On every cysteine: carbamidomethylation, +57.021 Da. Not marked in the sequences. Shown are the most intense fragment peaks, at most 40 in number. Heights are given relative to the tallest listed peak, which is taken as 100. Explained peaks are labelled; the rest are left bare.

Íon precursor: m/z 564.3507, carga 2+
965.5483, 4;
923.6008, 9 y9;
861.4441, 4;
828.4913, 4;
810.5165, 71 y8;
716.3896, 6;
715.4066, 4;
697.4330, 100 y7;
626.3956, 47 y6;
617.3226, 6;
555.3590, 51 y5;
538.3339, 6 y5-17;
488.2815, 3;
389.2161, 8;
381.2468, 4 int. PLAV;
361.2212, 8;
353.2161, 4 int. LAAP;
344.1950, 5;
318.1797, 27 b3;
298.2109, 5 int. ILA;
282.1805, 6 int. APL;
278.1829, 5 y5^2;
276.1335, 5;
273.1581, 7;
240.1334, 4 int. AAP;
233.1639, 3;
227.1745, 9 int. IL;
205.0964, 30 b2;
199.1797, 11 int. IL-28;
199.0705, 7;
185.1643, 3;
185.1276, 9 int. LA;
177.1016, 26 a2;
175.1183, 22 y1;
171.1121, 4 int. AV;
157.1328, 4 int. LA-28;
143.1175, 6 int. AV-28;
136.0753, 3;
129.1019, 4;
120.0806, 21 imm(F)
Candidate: GFILAAPLAVR - 0.99
Molecular formula: C54H90N14O12; Error: +0.5 ppm; Backbone bonds with an ion: 6 of 10; Neutral mass: 1126.687 Da

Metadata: Sample details: organism: Homo sapiens; material: ancient dental calculus; protein fraction: insoluble (GuHCl). The peptides come from proteins digested with trypsin.